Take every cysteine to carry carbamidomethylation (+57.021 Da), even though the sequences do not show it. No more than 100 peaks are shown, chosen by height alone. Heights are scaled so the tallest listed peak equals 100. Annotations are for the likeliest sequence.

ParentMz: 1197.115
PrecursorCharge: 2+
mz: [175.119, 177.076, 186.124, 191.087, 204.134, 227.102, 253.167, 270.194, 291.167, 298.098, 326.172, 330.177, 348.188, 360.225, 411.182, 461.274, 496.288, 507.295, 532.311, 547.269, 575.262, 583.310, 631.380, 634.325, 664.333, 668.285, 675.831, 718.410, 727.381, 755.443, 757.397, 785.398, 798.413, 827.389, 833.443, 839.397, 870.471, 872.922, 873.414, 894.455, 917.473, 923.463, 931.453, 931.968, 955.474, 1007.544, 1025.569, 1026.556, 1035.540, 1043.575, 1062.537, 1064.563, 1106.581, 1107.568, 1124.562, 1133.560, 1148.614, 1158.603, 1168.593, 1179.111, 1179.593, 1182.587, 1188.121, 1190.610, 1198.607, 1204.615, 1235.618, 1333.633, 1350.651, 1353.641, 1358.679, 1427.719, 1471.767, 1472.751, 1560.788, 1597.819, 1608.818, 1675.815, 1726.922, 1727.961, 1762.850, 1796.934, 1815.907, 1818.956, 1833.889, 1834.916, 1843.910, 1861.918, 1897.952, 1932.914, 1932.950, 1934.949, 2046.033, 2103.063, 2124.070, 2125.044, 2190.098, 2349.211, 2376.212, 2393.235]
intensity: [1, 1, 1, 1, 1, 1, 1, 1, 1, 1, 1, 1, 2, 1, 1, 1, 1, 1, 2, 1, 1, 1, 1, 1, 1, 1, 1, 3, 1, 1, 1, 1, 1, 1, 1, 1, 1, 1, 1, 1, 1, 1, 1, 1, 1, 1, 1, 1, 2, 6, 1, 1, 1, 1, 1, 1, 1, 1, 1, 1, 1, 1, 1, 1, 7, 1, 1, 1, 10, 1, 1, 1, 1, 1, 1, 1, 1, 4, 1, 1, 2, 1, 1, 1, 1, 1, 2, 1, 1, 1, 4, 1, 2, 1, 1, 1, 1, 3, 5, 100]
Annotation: 204.134 = y2 +GK | 291.167 = y3 +S | 348.188 = y4 +G | 461.274 = y5 +L | 532.311 = y6 +A | 631.380 = y7 +V | 718.410 = y8 +S | 833.443 = y9 +D | 1043.575 = y11 +PL | 1158.603 = y12 +D | 1358.679 = y14 +AE | 1471.767 = y15 +I | 1608.818 = y16 +H | 1818.956 = y18 +PI | 575.262 = b5 | 785.398 = b7 +PI | 1035.540 = b9 +HI | 1106.581 = b10 +A | 1235.618 = b11 +E | 1350.651 = b12 +D | 675.831 = b12^2+ | 1560.788 = b14 +PL | 1675.815 = b15 +D | 1762.850 = b16 +S | 1861.918 = b17 +V | 931.453 = b17^2+ | 1932.950 = b18 +A | 2046.033 = b19 +L | 2103.063 = b20 +G | 2190.098 = b21 +S | 186.124 = y2-H2O | 330.177 = y4-H2O | 1025.569 = y11-H2O | 1026.556 = y11-NH3 | 727.381 = y15-H2O^2+ | 1333.633 = b12-NH3 | 872.922 = b16-H2O^2+ | 1843.910 = b17-H2O | 547.269 = a5 | 1007.544 = a9 | 326.172 = int(DPL) | 583.310 = int(PLDSVA)
Potential peptides:
1. RETGMPIHIAEDPLDSVALGSGK	90%
Mods: none
Chemical formula: C102H169N29O35S
Monoisotopic mass: 2392.2057 Da
Matched intensity: 29%
Cleavages seen: 15 of 22
Species: Streptomyces rimosus
Order not shown by the fragments: R1-M5, P6-I7, P13-L14, G22-K23

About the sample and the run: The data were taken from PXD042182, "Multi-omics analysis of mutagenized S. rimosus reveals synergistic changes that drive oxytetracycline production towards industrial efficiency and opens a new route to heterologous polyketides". Biological source: Streptomyces rimosus subsp. rimosus. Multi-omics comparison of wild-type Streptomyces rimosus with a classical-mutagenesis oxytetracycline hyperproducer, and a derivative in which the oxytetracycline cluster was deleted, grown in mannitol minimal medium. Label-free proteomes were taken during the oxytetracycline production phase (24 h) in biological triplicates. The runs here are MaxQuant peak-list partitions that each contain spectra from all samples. Conditions of this sample: material: cells. enzyme=trypsin. The spectra were recorded on Q Exactive HF. Fragment m/z values are singly charged equivalents where a charge could be assigned, and as recorded otherwise.